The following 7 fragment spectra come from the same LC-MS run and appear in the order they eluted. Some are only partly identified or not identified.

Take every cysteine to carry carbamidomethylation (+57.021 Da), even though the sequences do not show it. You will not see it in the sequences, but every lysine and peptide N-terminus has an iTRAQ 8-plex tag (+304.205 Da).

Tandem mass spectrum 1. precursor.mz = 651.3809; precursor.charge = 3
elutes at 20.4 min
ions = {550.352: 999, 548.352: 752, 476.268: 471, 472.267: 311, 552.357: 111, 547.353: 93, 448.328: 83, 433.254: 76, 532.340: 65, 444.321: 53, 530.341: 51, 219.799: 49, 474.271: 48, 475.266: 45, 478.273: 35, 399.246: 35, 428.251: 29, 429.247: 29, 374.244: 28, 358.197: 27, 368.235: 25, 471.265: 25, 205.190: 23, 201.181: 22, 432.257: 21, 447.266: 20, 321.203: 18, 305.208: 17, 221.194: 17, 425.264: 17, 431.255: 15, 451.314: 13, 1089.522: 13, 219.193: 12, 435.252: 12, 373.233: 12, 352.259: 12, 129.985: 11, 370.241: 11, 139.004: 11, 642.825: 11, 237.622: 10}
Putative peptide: unknown
Neutral mass: 1951.121 Da

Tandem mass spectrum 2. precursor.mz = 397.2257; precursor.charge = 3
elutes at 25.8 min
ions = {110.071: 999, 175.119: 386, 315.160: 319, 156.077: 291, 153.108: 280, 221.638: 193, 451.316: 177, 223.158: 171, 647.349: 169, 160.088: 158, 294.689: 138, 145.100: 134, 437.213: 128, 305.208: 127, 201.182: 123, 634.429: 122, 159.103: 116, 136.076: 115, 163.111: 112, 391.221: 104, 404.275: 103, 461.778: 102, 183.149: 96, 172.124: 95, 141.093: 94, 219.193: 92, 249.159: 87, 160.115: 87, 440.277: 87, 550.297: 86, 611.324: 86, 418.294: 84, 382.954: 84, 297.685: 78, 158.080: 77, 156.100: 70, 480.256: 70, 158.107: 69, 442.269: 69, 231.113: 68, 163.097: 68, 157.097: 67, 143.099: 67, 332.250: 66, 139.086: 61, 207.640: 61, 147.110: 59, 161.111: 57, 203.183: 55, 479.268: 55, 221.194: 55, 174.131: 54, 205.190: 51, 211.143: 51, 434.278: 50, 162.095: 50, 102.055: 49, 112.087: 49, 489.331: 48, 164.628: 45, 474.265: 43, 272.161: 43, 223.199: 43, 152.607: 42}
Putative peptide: HTPIFDR
Posterior probability: 55%
Alternative assignments: none of these (45%)
Neutral mass: 1188.655 Da
Interpreted peaks:
110.071: immonium H
112.087: immonium R-NH3
175.119: y_1
221.638: b_1²⁺
272.161: b_2²⁺
391.221: precursor-H2O³⁺
437.213: y_3
442.269: b_1
550.297: y_4
647.349: y_5

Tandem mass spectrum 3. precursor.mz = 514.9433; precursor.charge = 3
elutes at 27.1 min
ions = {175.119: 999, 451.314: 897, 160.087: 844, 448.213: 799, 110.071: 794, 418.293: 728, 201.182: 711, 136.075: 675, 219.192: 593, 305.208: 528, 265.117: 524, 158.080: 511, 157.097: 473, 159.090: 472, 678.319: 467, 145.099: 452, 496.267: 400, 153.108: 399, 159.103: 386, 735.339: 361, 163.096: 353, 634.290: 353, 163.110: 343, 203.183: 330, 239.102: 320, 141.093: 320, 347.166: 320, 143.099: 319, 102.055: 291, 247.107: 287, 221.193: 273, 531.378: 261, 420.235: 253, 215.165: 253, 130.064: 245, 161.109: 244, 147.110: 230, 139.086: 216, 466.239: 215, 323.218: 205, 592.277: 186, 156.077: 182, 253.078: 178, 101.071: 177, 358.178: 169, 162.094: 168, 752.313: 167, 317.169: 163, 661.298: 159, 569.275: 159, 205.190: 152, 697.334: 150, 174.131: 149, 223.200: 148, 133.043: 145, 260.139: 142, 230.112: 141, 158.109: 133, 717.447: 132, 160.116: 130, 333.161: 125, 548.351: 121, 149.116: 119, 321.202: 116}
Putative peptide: LLADEQEQHR
Posterior probability: 80%
Alternative assignments: none of these (20%)
Neutral mass: 1541.808 Da
Interpreted peaks:
101.071: immonium Q
102.055: immonium E
110.071: immonium H
175.119: y_1
418.293: b_1
531.378: b_2
569.275: y_4
697.334: y_5
717.447: b_4

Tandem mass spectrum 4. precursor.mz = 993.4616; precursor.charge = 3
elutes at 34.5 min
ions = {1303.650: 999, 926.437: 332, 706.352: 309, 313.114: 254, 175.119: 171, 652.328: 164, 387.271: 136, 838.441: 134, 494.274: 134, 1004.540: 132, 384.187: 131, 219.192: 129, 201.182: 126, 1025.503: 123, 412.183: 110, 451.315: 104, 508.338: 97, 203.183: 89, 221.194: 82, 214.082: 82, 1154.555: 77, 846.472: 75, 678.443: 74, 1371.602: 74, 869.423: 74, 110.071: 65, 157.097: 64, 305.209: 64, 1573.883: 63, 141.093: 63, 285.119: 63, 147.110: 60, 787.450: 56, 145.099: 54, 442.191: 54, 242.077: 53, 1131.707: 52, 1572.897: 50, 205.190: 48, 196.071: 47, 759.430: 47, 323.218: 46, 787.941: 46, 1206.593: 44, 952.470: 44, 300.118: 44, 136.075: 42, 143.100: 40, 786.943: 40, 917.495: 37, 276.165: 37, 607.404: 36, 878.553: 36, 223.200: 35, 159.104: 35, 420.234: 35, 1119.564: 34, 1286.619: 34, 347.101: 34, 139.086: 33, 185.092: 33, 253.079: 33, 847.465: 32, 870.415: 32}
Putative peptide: no peptide assigned
Neutral mass: 2977.363 Da

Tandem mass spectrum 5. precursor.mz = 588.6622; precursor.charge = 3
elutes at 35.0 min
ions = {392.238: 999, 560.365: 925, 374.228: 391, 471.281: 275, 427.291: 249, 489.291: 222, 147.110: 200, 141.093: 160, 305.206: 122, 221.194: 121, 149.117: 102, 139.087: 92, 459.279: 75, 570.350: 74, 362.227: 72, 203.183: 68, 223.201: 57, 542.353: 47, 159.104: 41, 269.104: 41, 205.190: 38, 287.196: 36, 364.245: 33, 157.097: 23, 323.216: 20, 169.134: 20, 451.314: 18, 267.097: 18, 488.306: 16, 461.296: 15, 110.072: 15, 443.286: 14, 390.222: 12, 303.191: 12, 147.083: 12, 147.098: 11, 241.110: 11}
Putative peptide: none found
Neutral mass: 1762.965 Da

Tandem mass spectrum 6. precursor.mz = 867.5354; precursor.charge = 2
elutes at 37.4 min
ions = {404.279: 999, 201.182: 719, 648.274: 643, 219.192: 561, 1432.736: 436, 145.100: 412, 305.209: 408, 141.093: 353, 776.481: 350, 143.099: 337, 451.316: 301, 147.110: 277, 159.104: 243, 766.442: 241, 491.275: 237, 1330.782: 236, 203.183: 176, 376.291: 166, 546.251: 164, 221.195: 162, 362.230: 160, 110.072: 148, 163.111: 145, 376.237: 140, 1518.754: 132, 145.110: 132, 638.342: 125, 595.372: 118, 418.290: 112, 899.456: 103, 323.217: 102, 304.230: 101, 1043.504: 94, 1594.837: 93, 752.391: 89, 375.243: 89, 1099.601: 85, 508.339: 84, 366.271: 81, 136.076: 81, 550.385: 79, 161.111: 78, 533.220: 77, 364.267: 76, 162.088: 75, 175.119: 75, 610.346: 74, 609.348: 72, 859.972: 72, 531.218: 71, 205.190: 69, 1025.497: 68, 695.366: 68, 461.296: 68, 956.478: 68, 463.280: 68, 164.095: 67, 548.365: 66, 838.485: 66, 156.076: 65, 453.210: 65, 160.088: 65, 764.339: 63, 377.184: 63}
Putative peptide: VPAATTLPEVK
Posterior probability: 45%
Alternative assignments: GEFGKRK (20%); none of these (35%)
Another sequence also explains some of the peaks.
Neutral mass: 1733.056 Da
Interpreted peaks (best match):
305.209: cleaved tag
404.279: b_1
451.316: y_1
550.385: y_2
776.481: y_4
1330.782: y_10

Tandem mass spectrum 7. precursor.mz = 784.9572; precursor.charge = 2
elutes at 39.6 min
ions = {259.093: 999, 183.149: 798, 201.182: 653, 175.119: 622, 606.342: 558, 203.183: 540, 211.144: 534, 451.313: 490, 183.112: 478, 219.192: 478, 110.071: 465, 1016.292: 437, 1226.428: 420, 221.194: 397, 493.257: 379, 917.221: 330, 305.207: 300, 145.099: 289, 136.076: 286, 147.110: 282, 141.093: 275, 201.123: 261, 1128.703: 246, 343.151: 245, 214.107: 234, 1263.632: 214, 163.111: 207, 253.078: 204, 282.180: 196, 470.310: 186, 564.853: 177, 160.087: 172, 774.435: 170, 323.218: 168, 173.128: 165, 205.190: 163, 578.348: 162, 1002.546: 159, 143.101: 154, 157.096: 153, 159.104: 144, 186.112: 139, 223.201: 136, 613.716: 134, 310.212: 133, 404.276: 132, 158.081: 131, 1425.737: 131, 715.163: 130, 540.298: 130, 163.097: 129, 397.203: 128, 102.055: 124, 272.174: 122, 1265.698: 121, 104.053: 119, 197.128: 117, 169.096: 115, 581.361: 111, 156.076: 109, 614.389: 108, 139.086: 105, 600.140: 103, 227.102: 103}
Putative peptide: unidentified
Neutral mass: 1567.900 Da

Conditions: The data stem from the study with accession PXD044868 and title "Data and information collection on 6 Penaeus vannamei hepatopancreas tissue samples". The sample derives from Penaeus vannamei. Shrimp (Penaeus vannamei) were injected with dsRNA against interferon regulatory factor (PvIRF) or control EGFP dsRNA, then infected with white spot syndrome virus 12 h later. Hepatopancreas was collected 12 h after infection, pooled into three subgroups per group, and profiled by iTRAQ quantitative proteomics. The sample: material: hepatopancreas; treatment: white spot syndrome virus infection; time: 12 h post infection. enzyme=trypsin. Which instrument? Q Exactive HF.